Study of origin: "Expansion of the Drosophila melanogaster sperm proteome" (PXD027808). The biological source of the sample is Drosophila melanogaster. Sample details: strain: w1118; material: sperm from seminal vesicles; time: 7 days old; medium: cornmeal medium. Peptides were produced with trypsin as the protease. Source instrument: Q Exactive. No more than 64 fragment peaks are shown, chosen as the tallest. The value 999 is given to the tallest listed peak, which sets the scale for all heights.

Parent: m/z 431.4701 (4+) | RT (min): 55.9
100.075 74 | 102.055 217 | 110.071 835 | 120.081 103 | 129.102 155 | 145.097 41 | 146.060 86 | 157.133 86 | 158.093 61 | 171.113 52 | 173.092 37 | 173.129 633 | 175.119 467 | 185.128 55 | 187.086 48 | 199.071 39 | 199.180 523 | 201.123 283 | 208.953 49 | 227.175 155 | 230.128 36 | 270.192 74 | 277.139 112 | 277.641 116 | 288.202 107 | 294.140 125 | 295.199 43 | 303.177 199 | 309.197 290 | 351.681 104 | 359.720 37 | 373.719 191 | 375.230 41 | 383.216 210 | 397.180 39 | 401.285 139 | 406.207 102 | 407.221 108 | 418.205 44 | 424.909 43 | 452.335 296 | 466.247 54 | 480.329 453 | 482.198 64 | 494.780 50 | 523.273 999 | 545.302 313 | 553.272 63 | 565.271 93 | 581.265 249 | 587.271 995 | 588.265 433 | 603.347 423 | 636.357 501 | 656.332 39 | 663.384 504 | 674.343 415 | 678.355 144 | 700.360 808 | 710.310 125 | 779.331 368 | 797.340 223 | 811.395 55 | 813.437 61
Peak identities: 175.12 y1, 383.22 y3, 587.27 y5, 294.14 y5++, 700.36 y6, 813.44 y7, 407.22 y7++, 173.09 b2, 482.20 b5, 581.27 b6, 710.31 b7, 797.34 b8, 158.09 y1-NH3, 523.27 y5-CH4SO, 636.36 y6-CH4SO, 779.33 b8-H2O, 145.10 a2, 553.27 a6, 102.06 immonium E, 110.07 immonium H
Possible sequences: {"ATDHGVESILIGM(ox)AHR": "near certain"}
Modifications: oxidation on M13; Elemental formula: C72H119N23O24S; Calculated monoisotopic mass: 1721.8519 Da; Error: -0.4 ppm; Matched intensity: 47%; Cleavages seen: 10 of 15; Source protein: 2-oxoglutarate dehydrogenase, mitochondrial (Ogdh2, Q95T35); Location: 315-330; Taxon: Drosophila melanogaster; Precursor neutral mass: 1721.851 Da; Residues the ladder does not order: A1-T2, D3-G5, G12-M13, A14-H15